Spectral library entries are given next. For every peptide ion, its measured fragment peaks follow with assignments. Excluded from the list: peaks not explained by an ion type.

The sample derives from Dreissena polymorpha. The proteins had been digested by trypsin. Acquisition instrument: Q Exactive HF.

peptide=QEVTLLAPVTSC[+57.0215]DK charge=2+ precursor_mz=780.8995
129.102 63 y1-H2O
130.086 5 y1-NH3
133.043 11 immonium C(cam)
147.113 11 y1
173.129 8 int VT-CO
197.128 7 int PV
201.123 11 int VT
230.113 10 a2
240.097 27 b2-H2O
241.081 9 b2-NH3
258.109 37 b2
262.141 7 y2
298.176 8 int PVT
339.166 11 b3-H2O
340.149 6 b3-NH3
357.176 12 b3
440.211 11 b4-H2O
441.200 11 b4-NH3
509.204 23 y4
553.294 7 b5-H2O
610.248 29 y5
737.415 8 b7-H2O
806.371 100 y7
877.404 50 y8
990.493 30 y9
1103.568 8 y10
1204.620 21 y11
Estimated probability: 99%

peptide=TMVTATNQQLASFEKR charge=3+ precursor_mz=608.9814
145.097 8 int TA-CO
155.081 1 int TA-H2O
173.092 8 int TA
173.128 7 int VT-CO
175.119 19 y1
183.113 10 int VT-H2O
198.087 2 int TN-H2O
201.123 11 int VT
205.100 100 a2
216.098 5 int TN
233.095 55 b2
243.108 4 int NQ
257.125 2 int QQ
286.187 1 y2-NH3
303.214 21 y2
332.163 6 b3
344.154 2 int TNQ
371.165 4 int NQQ
373.208 1 int VTAT
388.184 1 int TATN
415.190 2 int ATNQ
432.255 5 y3
472.214 1 int TNQQ
544.794 2 y9-H2O^2+
545.290 5 y9-NH3^2+
579.326 8 y4
610.823 6 y10^2+
652.834 2 y11-NH3^2+
661.345 7 y11^2+
666.357 25 y5
696.866 8 y12^2+
720.366 2 y6-NH3
737.394 41 y6
738.878 4 y13-NH3^2+
739.384 6 y13-NH3^2+ iso1
747.387 11 y13^2+
796.922 5 y14^2+
832.464 2 y7-H2O
850.479 37 y7
960.519 2 y8-H2O
961.514 6 y8-NH3
978.533 27 y8
1089.568 5 y9-NH3
1106.596 14 y9
1203.601 2 y10-NH3
1220.638 15 y10
1321.684 7 y11
1392.729 5 y12
Estimated probability: 99%

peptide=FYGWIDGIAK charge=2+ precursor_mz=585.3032
84.081 7 immonium K-NH3
86.097 24 immonium L/I
120.081 100 immonium F
129.103 11 y1-H2O
130.087 2 y1-NH3
136.076 90 immonium Y
147.112 8 y1
159.092 21 immonium W
200.141 2 y2-H2O
201.124 2 y2-NH3
216.113 2 int GW-CO
218.150 14 y2
244.109 11 int GW
283.144 67 a2
286.140 9 int IDG
311.139 9 b2
331.232 2 y3
368.161 6 b3
371.228 1 y4-NH3
388.255 21 y4
407.172 1 int YGW
472.222 1 int GWID
503.281 13 y5
616.366 18 y6
802.448 5 y7
859.469 32 y8
1022.533 6 y9
Estimated probability: 99%